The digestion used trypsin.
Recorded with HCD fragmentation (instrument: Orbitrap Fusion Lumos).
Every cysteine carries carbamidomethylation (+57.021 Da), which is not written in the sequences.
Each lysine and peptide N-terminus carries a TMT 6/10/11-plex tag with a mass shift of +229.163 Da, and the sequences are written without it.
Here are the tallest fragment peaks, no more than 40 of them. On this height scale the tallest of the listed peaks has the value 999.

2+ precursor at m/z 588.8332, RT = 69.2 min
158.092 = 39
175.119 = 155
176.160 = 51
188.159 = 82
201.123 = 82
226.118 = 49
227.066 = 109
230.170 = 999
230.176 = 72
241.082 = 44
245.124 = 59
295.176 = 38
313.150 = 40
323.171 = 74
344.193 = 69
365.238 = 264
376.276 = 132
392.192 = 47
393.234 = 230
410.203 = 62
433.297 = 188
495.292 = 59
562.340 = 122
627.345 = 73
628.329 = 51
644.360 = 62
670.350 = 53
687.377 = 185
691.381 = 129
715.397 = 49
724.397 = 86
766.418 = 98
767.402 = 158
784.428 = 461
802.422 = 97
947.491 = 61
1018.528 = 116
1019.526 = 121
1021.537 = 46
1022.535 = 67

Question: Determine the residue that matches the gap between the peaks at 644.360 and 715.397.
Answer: Gap of 71.037 observed, consistent with residue mass 71.037 for alanine (A).

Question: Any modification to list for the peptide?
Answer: No modifications to list.

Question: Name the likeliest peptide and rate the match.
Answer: YPPGASLSR (prob. 99%)

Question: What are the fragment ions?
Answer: 230.17 -> whole tag | 784.43 -> y8 | 365.24 -> a1 | 393.23 -> b1 | 687.38 -> y7 | 767.40 -> y8-NH3 | 175.12 -> y1 | 766.42 -> y8-H2O | 802.42 -> b6 | 323.17 -> internal-PPGA | 344.19 -> y7^2 | 410.20 -> internal-PPGAS | 644.36 -> b4 | 245.12 -> y2-NH3 | 670.35 -> y7-NH3 | 226.12 -> internal-PGA | 715.40 -> b5 | 313.15 -> internal-PGAS | 158.09 -> y1-NH3